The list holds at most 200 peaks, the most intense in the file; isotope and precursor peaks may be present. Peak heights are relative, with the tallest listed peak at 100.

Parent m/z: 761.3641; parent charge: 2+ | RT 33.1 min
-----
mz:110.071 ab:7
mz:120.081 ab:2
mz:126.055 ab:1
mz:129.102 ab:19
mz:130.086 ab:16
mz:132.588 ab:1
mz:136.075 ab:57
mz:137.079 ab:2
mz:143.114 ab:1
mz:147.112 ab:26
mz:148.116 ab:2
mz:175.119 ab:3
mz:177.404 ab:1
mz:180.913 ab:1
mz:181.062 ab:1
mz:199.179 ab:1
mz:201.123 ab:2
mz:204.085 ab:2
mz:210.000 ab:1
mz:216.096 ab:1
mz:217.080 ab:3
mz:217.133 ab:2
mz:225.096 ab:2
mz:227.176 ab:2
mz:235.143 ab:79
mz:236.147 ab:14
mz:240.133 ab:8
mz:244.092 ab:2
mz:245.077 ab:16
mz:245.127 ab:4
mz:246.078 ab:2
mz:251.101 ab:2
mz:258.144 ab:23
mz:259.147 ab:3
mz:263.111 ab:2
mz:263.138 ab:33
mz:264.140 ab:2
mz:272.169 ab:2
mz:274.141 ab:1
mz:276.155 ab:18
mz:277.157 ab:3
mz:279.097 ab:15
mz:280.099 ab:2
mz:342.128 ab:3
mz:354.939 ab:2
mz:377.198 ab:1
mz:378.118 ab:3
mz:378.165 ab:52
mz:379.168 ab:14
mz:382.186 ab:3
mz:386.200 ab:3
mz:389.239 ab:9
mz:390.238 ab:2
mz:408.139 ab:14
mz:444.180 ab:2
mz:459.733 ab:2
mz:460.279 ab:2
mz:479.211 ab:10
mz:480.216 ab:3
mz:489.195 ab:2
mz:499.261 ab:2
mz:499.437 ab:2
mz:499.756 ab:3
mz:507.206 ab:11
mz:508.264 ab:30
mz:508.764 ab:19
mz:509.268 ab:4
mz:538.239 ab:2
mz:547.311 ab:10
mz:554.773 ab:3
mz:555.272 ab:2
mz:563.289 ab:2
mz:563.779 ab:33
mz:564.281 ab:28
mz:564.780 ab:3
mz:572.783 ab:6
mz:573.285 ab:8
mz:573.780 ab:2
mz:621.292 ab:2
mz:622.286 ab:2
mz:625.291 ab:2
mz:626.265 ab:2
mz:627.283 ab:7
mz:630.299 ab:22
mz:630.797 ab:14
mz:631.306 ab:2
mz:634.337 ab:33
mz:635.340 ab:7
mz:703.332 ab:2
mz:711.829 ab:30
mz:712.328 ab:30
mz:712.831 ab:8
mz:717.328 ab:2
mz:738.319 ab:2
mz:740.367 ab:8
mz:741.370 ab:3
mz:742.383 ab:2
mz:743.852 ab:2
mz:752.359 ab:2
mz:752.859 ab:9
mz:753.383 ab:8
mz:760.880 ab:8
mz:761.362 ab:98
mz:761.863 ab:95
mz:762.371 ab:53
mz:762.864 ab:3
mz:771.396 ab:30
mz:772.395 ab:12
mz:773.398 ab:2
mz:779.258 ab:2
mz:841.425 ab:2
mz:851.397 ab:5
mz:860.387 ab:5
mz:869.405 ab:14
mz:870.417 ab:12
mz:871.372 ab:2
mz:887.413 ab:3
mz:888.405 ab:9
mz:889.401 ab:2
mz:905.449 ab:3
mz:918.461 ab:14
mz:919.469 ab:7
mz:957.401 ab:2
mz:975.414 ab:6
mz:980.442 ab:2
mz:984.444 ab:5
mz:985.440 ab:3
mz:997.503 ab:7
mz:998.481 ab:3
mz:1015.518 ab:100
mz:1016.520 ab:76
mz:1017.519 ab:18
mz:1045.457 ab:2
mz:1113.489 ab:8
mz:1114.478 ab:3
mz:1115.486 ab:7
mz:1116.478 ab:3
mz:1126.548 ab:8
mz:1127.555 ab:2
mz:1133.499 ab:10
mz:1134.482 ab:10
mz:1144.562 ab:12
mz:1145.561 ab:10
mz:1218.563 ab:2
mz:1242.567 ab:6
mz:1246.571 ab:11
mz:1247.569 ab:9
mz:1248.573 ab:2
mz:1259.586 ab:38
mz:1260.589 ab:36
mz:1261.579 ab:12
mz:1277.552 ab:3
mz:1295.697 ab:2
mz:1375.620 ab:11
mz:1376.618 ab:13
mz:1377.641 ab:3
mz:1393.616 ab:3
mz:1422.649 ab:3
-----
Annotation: 147.11 -> y1+, 276.16 -> y2+, 389.24 -> y3+, 460.28 -> y4+, 547.31 -> y5+, 634.34 -> y6+, 771.40 -> y7+, 386.20 -> y7++, 918.46 -> y8+, 459.73 -> y8++, 1015.52 -> y9+, 508.26 -> y9++, 1144.56 -> y10+, 572.78 -> y10++, 1259.59 -> y11+, 630.30 -> y11++, 1422.65 -> y12+, 711.83 -> y12++, 263.14 -> b2+, 378.17 -> b3+, 507.21 -> b4+, 975.41 -> b8+, 1133.50 -> b10+, 1246.57 -> b11+, 1375.62 -> b12+, 129.10 -> y1-H2O+, 130.09 -> y1-NH3+, 258.14 -> y2-H2O+, 753.38 -> y7-H2O+, 377.20 -> y7-H2O++, 997.50 -> y9-H2O+, 998.48 -> y9-NH3+, 499.26 -> y9-H2O++, 499.76 -> y9-NH3++, 1126.55 -> y10-H2O+, 563.78 -> y10-H2O++, 1242.57 -> y11-NH3+, 621.29 -> y11-H2O++, 245.13 -> b2-H2O+, 489.20 -> b4-H2O+, 871.37 -> b7-NH3+, 957.40 -> b8-H2O+, 479.21 -> b8-H2O++, 1115.49 -> b10-H2O+, 235.14 -> a2+, 752.36 -> precursor-H2O++, 752.86 -> precursor-NH3++, 761.36 -> precursor++, 217.08 -> int DQ(deam)-CO, 225.10 -> int HS, 245.08 -> int DQ(deam), 251.10 -> int YD-CO, 279.10 -> int YD, 342.13 -> int DQ(deam)P, 382.19 -> int PFH, 408.14 -> int YDQ(deam), 627.28 -> int PFHSSA, 110.07 -> immonium H, 120.08 -> immonium F, 136.08 -> immonium Y, 137.08 -> immonium Y isotope, 148.12 -> y1+ isotope, 236.15 -> a2+ isotope, 246.08 -> int DQ(deam) isotope, 259.15 -> y2-H2O+ isotope, 264.14 -> b2+ isotope, 277.16 -> y2+ isotope, 280.10 -> int YD isotope, 379.17 -> b3+ isotope, 390.24 -> y3+ isotope, 508.76 -> y9++ isotope, 509.27 -> y9++ 2nd isotope, 564.28 -> y10-H2O++ isotope, 564.78 -> y10-H2O++ 2nd isotope, 573.29 -> y10++ isotope, 630.80 -> y11++ isotope, 635.34 -> y6+ isotope, 712.33 -> y12++ isotope, 712.83 -> y12++ 2nd isotope, 761.86 -> precursor++ isotope, 762.37 -> precursor++ 2nd isotope, 772.40 -> y7+ isotope, 773.40 -> y7+ 2nd isotope, 919.47 -> y8+ isotope, 1016.52 -> y9+ isotope, 1017.52 -> y9+ 2nd isotope, 1127.56 -> y10-H2O+ isotope, 1145.56 -> y10+ isotope, 1247.57 -> b11+ isotope, 1248.57 -> b11+ 2nd isotope, 1260.59 -> y11+ isotope, 1376.62 -> b12+ isotope
Peptide: VYDQ(deam)PFHSSALEK (0.99)
Modified residues: deamidation on Q4
Theoretical neutral mass: 1520.7147 Da
Error: -0.7 ppm
Cleavages seen: 12 of 12
Taxon: Homo sapiens
Order not shown by the fragments: none

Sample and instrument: Source organism: Homo sapiens. Digestion of the proteins employed trypsin. The method of fragmentation was HCD.